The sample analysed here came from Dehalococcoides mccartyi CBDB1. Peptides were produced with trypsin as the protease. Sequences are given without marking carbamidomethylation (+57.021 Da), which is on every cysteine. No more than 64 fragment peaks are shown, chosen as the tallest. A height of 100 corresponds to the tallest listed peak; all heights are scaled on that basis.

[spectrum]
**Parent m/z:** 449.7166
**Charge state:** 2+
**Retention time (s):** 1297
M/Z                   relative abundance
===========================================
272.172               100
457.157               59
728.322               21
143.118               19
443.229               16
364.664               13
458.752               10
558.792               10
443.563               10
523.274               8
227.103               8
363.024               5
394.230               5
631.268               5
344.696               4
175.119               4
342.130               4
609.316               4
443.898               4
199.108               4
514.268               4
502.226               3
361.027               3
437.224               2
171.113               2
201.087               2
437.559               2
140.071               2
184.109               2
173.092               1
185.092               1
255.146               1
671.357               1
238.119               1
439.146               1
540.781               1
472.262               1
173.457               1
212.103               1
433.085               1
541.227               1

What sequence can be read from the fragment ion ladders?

The precursor is at m/z 449.7166, its charge is 2+, and its neutral mass is 897.419 Da.

y series, C-terminal residue first, counted from water plus a proton (19.018):
y1 175.119: +156.101 = R
y2 272.172: +97.053 = P
y4 502.226: +230.054 = maybe D + D
y5 631.268: +129.042 = E
y6 728.322: +97.054 = P
Step from the final y ion to the whole peptide (MH+): 170.10 = perhaps A + V, or G + L/I (order unknown)

Together the steps give [170.10]PE[230.054]PR, with each open stretch written as its mass.

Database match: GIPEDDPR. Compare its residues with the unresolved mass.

GI accounts for the 170.10 gap (calc. 170.106).
DD accounts for the 230.054 gap (calc. 230.054).
Its calculated mass is 897.419 Da, and the precursor gives 897.419.

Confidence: 99%
Matched peaks: 272.172 y2; 457.157 int(PEDD); 728.322 y6; 143.118 a2; 364.664 y6++; 227.103 int(PE); 631.268 y5; 175.119 y1; 342.130 int(PED); 199.108 int(PE-CO); 502.226 y4; 171.113 b2; 255.146 y2-NH3